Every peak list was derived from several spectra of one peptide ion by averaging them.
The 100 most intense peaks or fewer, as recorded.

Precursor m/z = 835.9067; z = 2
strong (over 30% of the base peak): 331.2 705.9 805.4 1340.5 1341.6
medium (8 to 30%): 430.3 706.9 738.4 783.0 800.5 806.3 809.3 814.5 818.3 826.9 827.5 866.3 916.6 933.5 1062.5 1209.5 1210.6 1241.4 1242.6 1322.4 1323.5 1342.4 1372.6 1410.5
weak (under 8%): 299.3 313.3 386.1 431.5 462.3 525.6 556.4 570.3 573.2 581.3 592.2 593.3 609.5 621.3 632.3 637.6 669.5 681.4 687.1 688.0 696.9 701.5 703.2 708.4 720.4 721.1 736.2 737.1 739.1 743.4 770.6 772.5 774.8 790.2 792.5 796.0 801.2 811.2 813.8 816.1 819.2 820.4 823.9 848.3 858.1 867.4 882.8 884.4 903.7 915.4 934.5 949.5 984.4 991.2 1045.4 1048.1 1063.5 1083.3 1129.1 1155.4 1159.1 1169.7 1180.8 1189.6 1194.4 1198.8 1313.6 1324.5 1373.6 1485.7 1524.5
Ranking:
1. GQLYFEQPDYVPSK (0.99)
Mods: none
Monoisotopic mass: 1669.7988 Da
Matched intensity: 54%
Order taken from the database: G1-Q2, P12-K14
Peak assignments: {"299.3": "b3", "331.2": "y3", "430.3": "y4", "462.3": "b4", "581.3": "a5", "592.2": "b5-17", "593.3": "y5", "708.4": "y6", "720.4": "b6-18", "738.4": "b6", "743.4": "y12(2+)", "805.4": "y7", "806.3": "y7 M+1", "826.9": "parent-18(2+)", "848.3": "b7-18", "866.3": "b7", "867.4": "b7 M+1", "915.4": "y8-18", "933.5": "y8", "934.5": "y8 M+1", "1062.5": "y9", "1063.5": "y9 M+1", "1209.5": "y10", "1210.6": "y10 M+1", "1241.4": "b10", "1242.6": "b10 M+1", "1323.5": "b11-17", "1324.5": "b11-17 M+1", "1340.5": "b11", "1341.6": "b11 M+1", "1372.6": "y11", "1373.6": "y11 M+1", "1485.7": "y12"}

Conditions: Taxon: Schizosaccharomyces pombe. Fragmentation method: CID. Expect fragment mass errors of up to 0.5 m/z.